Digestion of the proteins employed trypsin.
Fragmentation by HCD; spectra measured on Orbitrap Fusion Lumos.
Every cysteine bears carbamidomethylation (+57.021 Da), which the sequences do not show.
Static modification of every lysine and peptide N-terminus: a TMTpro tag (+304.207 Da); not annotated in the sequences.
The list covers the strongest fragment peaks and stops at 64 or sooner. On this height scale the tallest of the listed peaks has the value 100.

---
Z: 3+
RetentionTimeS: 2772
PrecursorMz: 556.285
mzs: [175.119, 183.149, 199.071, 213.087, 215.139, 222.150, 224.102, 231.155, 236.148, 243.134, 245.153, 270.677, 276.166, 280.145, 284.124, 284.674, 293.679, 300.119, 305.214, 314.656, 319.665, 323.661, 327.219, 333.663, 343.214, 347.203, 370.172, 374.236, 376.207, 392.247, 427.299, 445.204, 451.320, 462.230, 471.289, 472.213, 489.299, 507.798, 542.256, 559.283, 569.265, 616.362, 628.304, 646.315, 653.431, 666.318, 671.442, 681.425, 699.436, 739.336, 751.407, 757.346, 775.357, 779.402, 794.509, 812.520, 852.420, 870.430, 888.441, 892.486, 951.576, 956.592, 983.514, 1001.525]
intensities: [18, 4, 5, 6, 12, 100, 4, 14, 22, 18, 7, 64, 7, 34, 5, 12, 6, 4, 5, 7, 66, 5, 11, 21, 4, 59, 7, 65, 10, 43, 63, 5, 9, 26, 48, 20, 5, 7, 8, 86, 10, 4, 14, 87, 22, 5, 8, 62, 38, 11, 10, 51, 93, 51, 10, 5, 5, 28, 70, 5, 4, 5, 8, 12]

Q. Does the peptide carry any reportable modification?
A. Reportable modification: yes; phosphorylation on S1.

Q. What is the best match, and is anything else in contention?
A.
* S[+79.9663]PPLLESPDATR (99%)

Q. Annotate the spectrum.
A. 175.119 -> y_1; 276.166 -> y_2; 347.203 -> y_3; 462.230 -> y_4; 559.283 -> y_5; 280.145 -> y_5^2; 646.315 -> y_6; 323.661 -> y_6^2; 775.357 -> y_7; 888.441 -> y_8; 1001.525 -> y_9; 472.213 -> b_1; 569.265 -> b_2; 666.318 -> b_3; 779.402 -> b_4; 892.486 -> b_5; 445.204 -> y_4-17; 542.256 -> y_5-17; 628.304 -> y_6-18; 314.656 -> y_6-18^2; 757.346 -> y_7-18; 870.430 -> y_8-18; 983.514 -> y_9-18; 471.289 -> b_2-98; 681.425 -> b_4-98; 794.509 -> b_5-98; 751.407 -> a_4; 213.087 -> int. PD; 215.139 -> int. LE-28; 243.134 -> int. LE; 284.124 -> int. PDA; 300.119 -> int. SPD; 305.214 -> tag ion

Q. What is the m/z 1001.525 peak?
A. Ion: y_9. m/z: 1001.525. Corresponds to the last 9 residues (LLESPDATR), charge 1+.

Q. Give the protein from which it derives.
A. Sorting nexin-17 (SNX17, Q15036), residues 415 to 426.